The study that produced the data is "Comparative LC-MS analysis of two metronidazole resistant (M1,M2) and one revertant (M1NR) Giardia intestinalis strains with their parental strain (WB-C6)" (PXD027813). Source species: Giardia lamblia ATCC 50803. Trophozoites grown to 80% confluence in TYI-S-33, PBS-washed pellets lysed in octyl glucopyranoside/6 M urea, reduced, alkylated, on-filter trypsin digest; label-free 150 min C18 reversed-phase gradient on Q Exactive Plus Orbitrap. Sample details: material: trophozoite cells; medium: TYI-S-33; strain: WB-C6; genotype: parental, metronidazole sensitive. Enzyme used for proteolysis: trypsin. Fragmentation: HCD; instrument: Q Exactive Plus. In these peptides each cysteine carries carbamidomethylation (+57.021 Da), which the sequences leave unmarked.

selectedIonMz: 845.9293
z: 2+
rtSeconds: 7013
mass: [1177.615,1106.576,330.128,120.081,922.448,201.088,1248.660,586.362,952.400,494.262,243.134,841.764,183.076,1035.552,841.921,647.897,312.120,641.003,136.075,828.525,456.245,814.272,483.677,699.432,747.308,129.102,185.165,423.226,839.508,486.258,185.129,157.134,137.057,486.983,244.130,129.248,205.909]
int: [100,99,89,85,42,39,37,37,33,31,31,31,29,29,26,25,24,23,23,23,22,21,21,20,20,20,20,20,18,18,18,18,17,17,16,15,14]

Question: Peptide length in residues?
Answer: The peptide is 16 residues long.

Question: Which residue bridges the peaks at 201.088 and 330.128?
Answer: Observed 129.040, residue mass 129.043, matched to glutamate (E).

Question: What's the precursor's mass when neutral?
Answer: A neutral mass of 1689.844 Da follows from (m/z − 1.00728) × 2.

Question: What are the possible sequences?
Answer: {"EAELAAALADLEAFEK": "high"}

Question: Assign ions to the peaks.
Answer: 423.226: y3, 494.262: y4, 922.448: y8, 1035.552: y9, 1106.576: y10, 1177.615: y11, 1248.660: y12, 201.088: b2, 330.128: b3, 129.102: y1-H2O, 183.076: b2-H2O, 312.120: b3-H2O, 157.134: internal-LA-CO, 185.129: internal-LA, 243.134: internal-EL, 120.081: Imm-F

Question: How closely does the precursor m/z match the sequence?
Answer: Using the theoretical m/z of 845.9303, one obtains an error of -1.2 ppm.

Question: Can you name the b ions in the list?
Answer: b2 and b3.

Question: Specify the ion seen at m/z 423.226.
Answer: mz=423.226; ion=y3; description=the last 3 residues (FEK), charge 1+